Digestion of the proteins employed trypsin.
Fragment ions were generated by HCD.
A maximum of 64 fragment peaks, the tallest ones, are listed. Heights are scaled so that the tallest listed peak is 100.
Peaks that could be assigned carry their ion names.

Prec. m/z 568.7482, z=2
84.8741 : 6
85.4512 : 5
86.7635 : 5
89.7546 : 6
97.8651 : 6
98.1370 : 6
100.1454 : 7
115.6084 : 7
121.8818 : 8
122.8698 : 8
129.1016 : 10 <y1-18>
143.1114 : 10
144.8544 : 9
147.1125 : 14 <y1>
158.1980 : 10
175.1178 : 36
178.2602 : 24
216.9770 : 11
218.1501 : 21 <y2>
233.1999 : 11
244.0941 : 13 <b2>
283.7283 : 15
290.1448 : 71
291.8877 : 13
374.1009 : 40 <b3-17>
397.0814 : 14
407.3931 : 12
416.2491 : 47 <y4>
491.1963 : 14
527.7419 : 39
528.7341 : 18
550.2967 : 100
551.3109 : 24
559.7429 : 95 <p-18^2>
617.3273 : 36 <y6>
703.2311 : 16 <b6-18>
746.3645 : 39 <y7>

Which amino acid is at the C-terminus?
K, that is, lysine.

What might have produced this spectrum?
{"QDM(ox)ESNPTAK": "very strong, 99%"}

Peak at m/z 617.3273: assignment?
Ion y6 is the peak at m/z 617.3273: the last 6 residues (SNPTAK), charge 1+.

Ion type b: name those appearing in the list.
b2.

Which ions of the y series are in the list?
y1, y2, y4, y6 and y7.